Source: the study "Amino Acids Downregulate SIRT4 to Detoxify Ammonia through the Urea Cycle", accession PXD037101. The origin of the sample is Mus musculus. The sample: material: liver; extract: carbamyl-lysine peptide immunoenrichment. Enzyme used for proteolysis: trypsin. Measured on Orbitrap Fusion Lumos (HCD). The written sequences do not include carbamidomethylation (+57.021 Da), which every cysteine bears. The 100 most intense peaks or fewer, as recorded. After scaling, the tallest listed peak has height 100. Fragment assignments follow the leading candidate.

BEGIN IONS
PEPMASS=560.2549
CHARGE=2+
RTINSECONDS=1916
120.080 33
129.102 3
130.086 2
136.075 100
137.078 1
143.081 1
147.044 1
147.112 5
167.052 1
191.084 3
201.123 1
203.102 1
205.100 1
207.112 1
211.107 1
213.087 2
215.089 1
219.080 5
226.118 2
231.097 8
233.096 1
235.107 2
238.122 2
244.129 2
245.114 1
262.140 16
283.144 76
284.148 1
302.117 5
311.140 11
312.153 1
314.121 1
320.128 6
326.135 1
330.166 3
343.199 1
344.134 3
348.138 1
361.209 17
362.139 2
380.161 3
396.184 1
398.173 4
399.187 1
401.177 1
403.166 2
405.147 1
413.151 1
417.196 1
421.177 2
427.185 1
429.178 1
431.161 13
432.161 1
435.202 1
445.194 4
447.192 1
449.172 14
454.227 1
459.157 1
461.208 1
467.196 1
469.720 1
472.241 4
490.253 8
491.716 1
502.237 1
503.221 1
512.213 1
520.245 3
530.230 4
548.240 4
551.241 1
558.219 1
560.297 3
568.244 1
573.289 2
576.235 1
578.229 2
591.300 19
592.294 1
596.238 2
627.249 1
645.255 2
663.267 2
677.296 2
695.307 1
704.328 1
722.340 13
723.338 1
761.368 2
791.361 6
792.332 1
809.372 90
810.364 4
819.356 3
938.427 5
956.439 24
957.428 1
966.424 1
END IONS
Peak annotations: y1 +K 147.112, y2 +D 262.140, y3 +V 361.209, y4 +E 490.253, y5 +T 591.300, y6 +M 722.340, y7 +S 809.372, y8 +F 956.439, b2 +YF 311.140, b3 +S 398.173, y1-H2O 129.102, y1-NH3 130.086, y2-H2O 244.129, y2-NH3 245.114, y3-H2O 343.199, y4-H2O 472.241, y5-H2O 573.289, y6-H2O 704.328, y7-H2O 791.361, y7-H2O++ 396.184, y8-H2O 938.427, y8-H2O++ 469.720, b3-H2O 380.161, a2 283.144, internal SM-CO 191.084, internal TE-CO 203.102, internal MT-CO 205.100, internal FS-CO 207.112, internal TE-H2O 213.087, internal SM 219.080, internal TE 231.097, internal MT 233.096, internal FS 235.107, internal SMT-H2O 302.117, internal SMT 320.128, internal TEV 330.166, internal MTE 362.139, internal TEVD 445.194, internal SMTE 449.172, internal MTEV 461.208, internal FSMT 467.196, immonium F 120.080, immonium Y 136.075, immonium Y isotope 137.078, a2 isotope 284.148, y6 isotope 723.338
Best hit: YFSMTEVDK - almost certain, 99%
Molecular formula: C50H74N10O17S
Calculated monoisotopic mass: 1118.4954 Da
Taxon: Mus musculus